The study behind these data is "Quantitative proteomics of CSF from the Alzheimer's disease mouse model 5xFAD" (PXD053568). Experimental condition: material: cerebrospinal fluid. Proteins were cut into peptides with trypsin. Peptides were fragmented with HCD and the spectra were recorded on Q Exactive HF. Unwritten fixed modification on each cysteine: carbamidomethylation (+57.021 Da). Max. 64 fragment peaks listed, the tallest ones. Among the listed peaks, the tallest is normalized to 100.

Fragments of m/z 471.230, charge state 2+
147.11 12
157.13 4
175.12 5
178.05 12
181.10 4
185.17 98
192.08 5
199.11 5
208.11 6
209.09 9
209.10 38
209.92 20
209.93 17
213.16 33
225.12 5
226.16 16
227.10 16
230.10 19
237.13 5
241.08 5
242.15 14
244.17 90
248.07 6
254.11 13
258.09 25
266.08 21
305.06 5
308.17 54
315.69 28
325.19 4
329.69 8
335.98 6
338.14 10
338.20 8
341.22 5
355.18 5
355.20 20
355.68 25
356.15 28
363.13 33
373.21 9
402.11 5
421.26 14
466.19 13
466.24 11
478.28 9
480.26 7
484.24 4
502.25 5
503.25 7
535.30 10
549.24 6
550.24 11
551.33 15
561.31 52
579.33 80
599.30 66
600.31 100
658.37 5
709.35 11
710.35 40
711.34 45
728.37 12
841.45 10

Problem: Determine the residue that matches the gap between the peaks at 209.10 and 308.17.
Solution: The separation is 99.07, consistent with valine (V) at residue mass 99.07.

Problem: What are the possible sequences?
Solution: AHVIGTPCS, near certain

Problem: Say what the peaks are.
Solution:
266.08 y2 +CS
363.13 y3 +P
209.10 b2 +AH
308.17 b3 +V
421.26 b4 +I
478.28 b5 +G
579.33 b6 +T
248.07 y2-H2O
561.31 b6-H2O
658.37 b7-H2O
329.69 b7-H2O 2+
551.33 a6

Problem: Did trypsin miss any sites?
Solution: Count: 0.